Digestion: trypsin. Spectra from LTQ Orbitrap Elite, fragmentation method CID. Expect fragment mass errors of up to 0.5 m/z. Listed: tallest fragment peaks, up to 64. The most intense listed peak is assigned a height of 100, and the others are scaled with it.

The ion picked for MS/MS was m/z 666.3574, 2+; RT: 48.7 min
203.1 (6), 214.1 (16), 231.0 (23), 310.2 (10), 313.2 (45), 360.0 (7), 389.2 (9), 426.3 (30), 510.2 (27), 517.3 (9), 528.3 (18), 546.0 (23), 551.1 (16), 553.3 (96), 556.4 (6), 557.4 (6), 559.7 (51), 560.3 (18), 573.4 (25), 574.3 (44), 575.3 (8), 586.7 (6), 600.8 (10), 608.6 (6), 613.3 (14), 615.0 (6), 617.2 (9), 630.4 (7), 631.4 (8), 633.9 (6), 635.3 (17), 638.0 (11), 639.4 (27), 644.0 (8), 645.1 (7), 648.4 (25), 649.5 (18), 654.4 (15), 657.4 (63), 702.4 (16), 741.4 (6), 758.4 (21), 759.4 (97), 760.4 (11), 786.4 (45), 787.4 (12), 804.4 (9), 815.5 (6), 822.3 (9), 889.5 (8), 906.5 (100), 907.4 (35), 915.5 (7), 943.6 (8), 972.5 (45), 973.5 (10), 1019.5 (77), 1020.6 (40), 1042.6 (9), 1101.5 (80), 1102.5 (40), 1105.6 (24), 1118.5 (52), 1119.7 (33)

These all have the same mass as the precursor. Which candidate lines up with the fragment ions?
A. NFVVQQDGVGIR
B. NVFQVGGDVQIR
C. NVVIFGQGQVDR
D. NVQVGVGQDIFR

C, which is NVVIFGQGQVDR.

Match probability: 99%
Annotated peaks: b2 214.1; b3 313.2; y3 389.2; b4 426.3; y9++ 510.2; y4 517.3; b5-NH3 556.4; y10++ 559.7; b5 573.4; y5 574.3; y5 isotope 575.3; b6-NH3 613.3; b6 630.4; parent-H2O++ 657.4; y6 702.4; b7 758.4; y7 759.4; y7 isotope 760.4; b8 815.5; y8-NH3 889.5; y8 906.5; y8 isotope 907.4; a9 915.5; b9 943.6; y9 1019.5; y9 isotope 1020.6; b10 1042.6; y10 1118.5; y10 isotope 1119.7